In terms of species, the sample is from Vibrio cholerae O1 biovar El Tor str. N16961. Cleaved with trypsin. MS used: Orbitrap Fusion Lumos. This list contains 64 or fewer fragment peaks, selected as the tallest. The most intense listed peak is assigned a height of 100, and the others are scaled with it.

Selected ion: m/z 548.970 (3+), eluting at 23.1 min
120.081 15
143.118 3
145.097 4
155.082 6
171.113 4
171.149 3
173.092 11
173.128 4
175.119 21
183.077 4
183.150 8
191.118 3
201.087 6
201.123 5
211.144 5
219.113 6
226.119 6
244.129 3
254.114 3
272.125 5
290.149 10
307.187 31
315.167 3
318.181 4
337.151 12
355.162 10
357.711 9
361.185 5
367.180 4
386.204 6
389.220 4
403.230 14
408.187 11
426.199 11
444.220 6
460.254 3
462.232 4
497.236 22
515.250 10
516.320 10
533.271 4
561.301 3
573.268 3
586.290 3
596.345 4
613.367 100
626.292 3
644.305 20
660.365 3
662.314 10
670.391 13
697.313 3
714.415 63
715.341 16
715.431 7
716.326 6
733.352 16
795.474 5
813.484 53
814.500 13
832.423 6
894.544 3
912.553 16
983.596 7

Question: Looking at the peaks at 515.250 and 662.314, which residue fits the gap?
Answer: Peak-to-peak difference 147.064; matches phenylalanine (F), residue mass 147.068.

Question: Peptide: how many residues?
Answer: Peptide length = 16 residues.

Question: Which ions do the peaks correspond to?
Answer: 175.12 = y1, 290.15 = y2, 403.23 = y3, 516.32 = y4, 613.37 = y5, 307.19 = y5²⁺, 714.42 = y6, 357.71 = y6²⁺, 813.48 = y7, 912.55 = y8, 983.60 = y9, 201.09 = b2, 272.13 = b3, 515.25 = b6, 662.31 = b7, 733.35 = b8, 832.42 = b9, 386.20 = y3-NH3, 596.35 = y5-NH3, 795.47 = y7-H2O, 894.54 = y8-H2O, 183.08 = b2-H2O, 254.11 = b3-H2O, 355.16 = b4-H2O, 426.20 = b5-H2O, 497.24 = b6-H2O, 644.31 = b7-H2O, 715.34 = b8-H2O, 173.09 = a2, 244.13 = a3, 143.12 = internal-AV-CO, 171.11 = internal-AV, 173.13 = internal-VT-CO, 183.15 = internal-PI-CO, 191.12 = internal-AF-CO, 201.12 = internal-VT, 211.14 = internal-PI, 219.11 = internal-AF, 315.17 = internal-AATA, 318.18 = internal-FAV, 361.19 = internal-AAFA, 389.22 = internal-AFAV, 120.08 = F immonium

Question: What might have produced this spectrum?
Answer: {"EAATAAFAVVTPILDR": "99%"}

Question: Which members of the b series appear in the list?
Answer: b2, b3, b6, b7, b8 and b9.

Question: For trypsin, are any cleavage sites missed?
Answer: No.

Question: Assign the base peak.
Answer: m/z 613.367 is labelled y5, which refers to the last 5 residues (PILDR), charge 1+.

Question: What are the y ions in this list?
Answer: y1, y2, y3, y4, y5, y6, y7, y8 and y9.